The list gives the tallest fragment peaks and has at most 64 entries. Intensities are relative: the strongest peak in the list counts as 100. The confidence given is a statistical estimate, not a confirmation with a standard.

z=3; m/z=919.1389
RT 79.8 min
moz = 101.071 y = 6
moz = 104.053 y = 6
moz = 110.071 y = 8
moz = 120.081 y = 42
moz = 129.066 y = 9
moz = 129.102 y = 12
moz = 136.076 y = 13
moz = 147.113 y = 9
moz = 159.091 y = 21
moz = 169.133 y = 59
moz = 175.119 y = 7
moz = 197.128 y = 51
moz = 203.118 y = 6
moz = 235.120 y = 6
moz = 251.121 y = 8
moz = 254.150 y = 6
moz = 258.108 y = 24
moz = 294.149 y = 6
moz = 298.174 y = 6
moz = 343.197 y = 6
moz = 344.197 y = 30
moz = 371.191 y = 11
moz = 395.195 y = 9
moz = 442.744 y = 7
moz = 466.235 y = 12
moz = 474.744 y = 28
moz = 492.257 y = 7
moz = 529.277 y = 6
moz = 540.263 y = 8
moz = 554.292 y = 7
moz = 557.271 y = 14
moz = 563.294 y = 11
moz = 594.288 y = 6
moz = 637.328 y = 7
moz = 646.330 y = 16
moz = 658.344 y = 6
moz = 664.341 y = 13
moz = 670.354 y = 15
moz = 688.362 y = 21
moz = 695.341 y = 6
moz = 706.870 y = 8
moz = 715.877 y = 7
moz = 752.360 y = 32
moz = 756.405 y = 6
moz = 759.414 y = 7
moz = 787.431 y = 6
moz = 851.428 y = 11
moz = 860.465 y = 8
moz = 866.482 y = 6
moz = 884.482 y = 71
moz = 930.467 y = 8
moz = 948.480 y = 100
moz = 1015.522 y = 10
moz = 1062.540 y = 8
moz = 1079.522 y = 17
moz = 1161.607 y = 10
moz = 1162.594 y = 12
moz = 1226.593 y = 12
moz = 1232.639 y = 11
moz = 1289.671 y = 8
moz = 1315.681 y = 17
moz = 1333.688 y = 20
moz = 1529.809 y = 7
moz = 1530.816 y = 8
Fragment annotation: y1 +K (147.113); y2 +M[Oxidation] (294.149); y3 +T (395.195); y4 +A (466.235); y5 +Q (594.288); y6 +T (695.341); y7 +G (752.360); y8 +V (851.428); y9 +P (948.480); y9^2 (474.744); y10 +M (1079.522); y10^2 (540.263); y11 +F (1226.593); b2 +AG (129.066); b3 +E (258.108); b4 +L (371.191); b5 +W (557.271); b6 +L (670.354); b10 (1062.540); b11 +V (1161.607); b12 +A (1232.639); b13 +T (1333.688); b14^2 +P (715.877); b15 +V (1529.809); y1-18 (129.102); y7-64 (688.362); y8-64 (787.431); y9-64 (884.482); y9-18 (930.467); y9-64^2 (442.744); y10-64 (1015.522); y11-64 (1162.594); b13-18 (1315.681); b13-18^2 (658.344); b14-18^2 (706.870); b15-18^2 (756.405); a2 (101.071); a4 (343.197); a5 (529.277); internal PV-28 (169.133); internal PV (197.128); internal PH (235.120); internal PVG (254.150); internal TPV (298.174); internal PVF (344.197); internal PHGTV (492.257); internal PVGTQA (554.292); internal PHGTVA (563.294); immonium M (104.053); immonium H (110.071); immonium F (120.081); immonium W (159.091); b15 13C (1530.816)
Putative peptide: AGELWLPHGTVATPVFMPVGTQATM[Oxidation]K
Confidence: 99%
Calculated monoisotopic mass: 2754.3873 Da; Species: Homo sapiens; Precursor neutral mass: 2754.395 Da; Order taken from the database: A1-G2, P7-T10

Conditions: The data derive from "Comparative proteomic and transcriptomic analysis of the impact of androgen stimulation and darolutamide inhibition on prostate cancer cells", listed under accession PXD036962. Species: Homo sapiens. Proteins were proteolysed with trypsin. MS/MS on Q Exactive Plus, fragmentation by HCD.